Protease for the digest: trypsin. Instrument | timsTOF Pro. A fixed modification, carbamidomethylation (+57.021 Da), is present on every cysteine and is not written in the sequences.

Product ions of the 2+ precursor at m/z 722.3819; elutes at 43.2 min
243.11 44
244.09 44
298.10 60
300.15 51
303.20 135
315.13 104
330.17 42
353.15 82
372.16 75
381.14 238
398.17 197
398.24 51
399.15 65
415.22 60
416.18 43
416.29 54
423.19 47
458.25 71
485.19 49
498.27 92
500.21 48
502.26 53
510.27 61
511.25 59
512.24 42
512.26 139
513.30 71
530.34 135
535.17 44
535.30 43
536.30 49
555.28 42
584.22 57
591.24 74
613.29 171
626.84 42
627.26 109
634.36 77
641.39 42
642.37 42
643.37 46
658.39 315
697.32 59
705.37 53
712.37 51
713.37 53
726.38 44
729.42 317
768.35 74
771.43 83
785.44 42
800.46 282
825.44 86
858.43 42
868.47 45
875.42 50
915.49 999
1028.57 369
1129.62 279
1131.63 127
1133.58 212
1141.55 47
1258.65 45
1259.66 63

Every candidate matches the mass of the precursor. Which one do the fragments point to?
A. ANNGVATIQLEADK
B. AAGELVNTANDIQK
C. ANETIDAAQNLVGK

C, i.e. ANETIDAAQNLVGK.

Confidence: very strong
Interpreted peaks: 915.49 -> y9, 1028.57 -> y10, 729.42 -> y7, 658.39 -> y6, 800.46 -> y8, 1129.62 -> y11, 398.17 -> b4-H2O, 530.34 -> y5, 303.20 -> y3, 627.26 -> b6-NH3, 315.13 -> b3, 768.35 -> b8-H2O, 513.30 -> y5-NH3, 458.25 -> y9²⁺, 399.15 -> b4-NH3, 1259.66 -> y12 isotope, 298.10 -> b3-NH3, 697.32 -> b7-H2O, 511.25 -> b5-H2O, 416.29 -> y4, 713.37 -> prec-H2O²⁺, 300.15 -> IDA internal, 1141.55 -> b11, 1258.65 -> y12, 243.11 -> QN internal, 244.09 -> NE internal, 416.18 -> b4, 512.24 -> b5-NH3